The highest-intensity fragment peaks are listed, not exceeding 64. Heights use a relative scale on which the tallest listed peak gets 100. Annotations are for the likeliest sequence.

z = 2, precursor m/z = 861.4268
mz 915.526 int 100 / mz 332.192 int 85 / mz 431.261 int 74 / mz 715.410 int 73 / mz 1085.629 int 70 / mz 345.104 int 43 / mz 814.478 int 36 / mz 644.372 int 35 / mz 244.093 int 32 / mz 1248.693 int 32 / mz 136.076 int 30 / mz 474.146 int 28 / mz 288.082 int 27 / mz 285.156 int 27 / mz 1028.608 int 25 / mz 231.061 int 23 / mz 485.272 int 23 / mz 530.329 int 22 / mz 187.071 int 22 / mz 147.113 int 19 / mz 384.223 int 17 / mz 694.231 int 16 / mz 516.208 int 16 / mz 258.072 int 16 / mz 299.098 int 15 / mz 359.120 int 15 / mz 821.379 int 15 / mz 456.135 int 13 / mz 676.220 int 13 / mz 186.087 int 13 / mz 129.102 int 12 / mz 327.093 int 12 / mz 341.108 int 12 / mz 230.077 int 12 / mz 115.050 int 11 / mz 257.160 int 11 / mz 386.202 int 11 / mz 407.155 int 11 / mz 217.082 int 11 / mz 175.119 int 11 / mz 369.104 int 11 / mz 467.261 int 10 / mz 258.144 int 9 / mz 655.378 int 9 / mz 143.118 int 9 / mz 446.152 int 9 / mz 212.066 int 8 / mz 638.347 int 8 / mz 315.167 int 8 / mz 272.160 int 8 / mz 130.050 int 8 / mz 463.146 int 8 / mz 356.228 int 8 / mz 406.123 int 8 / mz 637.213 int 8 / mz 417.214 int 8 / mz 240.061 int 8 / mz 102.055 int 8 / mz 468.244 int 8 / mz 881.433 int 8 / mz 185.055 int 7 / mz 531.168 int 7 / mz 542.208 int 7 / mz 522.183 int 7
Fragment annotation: 147.113 is y1; 332.192 is y3; 431.261 is y4; 530.329 is y5; 644.372 is y6; 715.410 is y7; 814.478 is y8; 915.526 is y9; 1028.608 is y10; 1085.629 is y11; 1248.693 is y12; 231.061 is b2; 288.082 is b3; 345.104 is b4; 474.146 is b5; 637.213 is b6; 694.231 is b7; 129.102 is y1-H2O; 257.160 is y2-H2O; 258.144 is y2-NH3; 315.167 is y3-NH3; 327.093 is b4-H2O; 456.135 is b5-H2O; 676.220 is b7-H2O; 446.152 is a5; 115.050 is int GG; 186.087 is int AN; 187.071 is int GQ[Deamidated]; 230.077 is int DGG; 244.093 is int GGQ[Deamidated]; 272.160 is int GIT; 285.156 is int VAN; 359.120 is int DGGQ[Deamidated]; 384.223 is int VANV; 386.202 is int TVAN; 407.155 is int GGQ[Deamidated]Y; 136.076 is Y immonium
First choice: DDGGQ[Deamidated]YGITVANVVGQK
Certainty: confident, 99%
Next best: nothing close
Modifications: deamidation on Q5
Elemental formula: C73H116N20O28
Calculated mass: 1720.8268 Da
Explained intensity: 79%
Backbone bonds with an ion: 14 of 16
Protein's organism: Homo sapiens
Residues whose order the peaks leave open: G15-Q16

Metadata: The biological source of the sample is Homo sapiens. Experimental condition: clinical group: histologically normal; time: adult; material: heart; extract: basic reversed-phase peptide fractionation; method: basic reversed-phase fractionation, LTQ Orbitrap Velos; fraction: 02. The proteins were cleaved with trypsin. Note that fragmentation was by HCD.